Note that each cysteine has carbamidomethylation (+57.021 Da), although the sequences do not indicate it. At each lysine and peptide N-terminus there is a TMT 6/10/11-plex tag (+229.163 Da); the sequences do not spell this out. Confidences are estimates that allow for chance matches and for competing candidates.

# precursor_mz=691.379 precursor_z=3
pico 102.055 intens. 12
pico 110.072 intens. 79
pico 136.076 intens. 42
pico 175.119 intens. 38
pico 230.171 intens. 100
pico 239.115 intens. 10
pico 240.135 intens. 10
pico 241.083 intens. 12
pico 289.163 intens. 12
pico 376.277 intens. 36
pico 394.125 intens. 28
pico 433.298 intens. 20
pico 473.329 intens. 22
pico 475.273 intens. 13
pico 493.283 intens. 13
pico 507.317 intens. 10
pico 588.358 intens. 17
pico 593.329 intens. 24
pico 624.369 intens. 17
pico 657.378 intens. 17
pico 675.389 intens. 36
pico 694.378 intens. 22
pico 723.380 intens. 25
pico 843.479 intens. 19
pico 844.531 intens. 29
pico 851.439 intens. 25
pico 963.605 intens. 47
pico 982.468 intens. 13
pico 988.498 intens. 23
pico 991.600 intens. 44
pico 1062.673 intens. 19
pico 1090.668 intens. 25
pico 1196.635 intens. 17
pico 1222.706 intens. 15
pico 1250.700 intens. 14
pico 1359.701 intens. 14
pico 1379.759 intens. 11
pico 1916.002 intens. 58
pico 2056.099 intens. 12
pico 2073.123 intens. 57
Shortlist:
1) EKQFVCQTCGK (99%)
Modifications: only the fixed ones | Formula: C81[13C]12H153N20[15N]3O25S2 | Bonds covered: 8 of 10 | Protein: Zinc finger and BTB domain-containing protein 1 (ZBTB1, Q9Y2K1) | Protein positions: 603-613 | Organism: Homo sapiens | Residues the ladder does not order: E1-Q3
Ions assigned:
pico 102.055 intens. 12 <imm(E)>
pico 110.072 intens. 79 <unassigned>
pico 136.076 intens. 42 <unassigned>
pico 175.119 intens. 38 <unassigned>
pico 230.171 intens. 100 <whole tag>
pico 239.115 intens. 10 <unassigned>
pico 240.135 intens. 10 <unassigned>
pico 241.083 intens. 12 <unassigned>
pico 289.163 intens. 12 <unassigned>
pico 376.277 intens. 36 <y1>
pico 394.125 intens. 28 <unassigned>
pico 433.298 intens. 20 <y2>
pico 473.329 intens. 22 <unassigned>
pico 475.273 intens. 13 <unassigned>
pico 493.283 intens. 13 <unassigned>
pico 507.317 intens. 10 <unassigned>
pico 588.358 intens. 17 <unassigned>
pico 593.329 intens. 24 <y3>
pico 624.369 intens. 17 <unassigned>
pico 657.378 intens. 17 <unassigned>
pico 675.389 intens. 36 <unassigned>
pico 694.378 intens. 22 <y4>
pico 723.380 intens. 25 <unassigned>
pico 843.479 intens. 19 <unassigned>
pico 844.531 intens. 29 <b3>
pico 851.439 intens. 25 <unassigned>
pico 963.605 intens. 47 <a4>
pico 982.468 intens. 13 <y6>
pico 988.498 intens. 23 <unassigned>
pico 991.600 intens. 44 <b4>
pico 1062.673 intens. 19 <a5>
pico 1090.668 intens. 25 <b5>
pico 1196.635 intens. 17 <unassigned>
pico 1222.706 intens. 15 <a6>
pico 1250.700 intens. 14 <b6>
pico 1359.701 intens. 14 <unassigned>
pico 1379.759 intens. 11 <unassigned>
pico 1916.002 intens. 58 <unassigned>
pico 2056.099 intens. 12 <unassigned>
pico 2073.123 intens. 57 <unassigned>

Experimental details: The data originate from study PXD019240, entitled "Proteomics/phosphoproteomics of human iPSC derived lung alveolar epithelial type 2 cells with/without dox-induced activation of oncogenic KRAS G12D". The sample originates from Homo sapiens. The digestion used trypsin. Tandem mass spectra were obtained on Q Exactive HF-X. Multiply charged fragments may be listed at their singly charged m/z, since the data were charge-deconvoluted.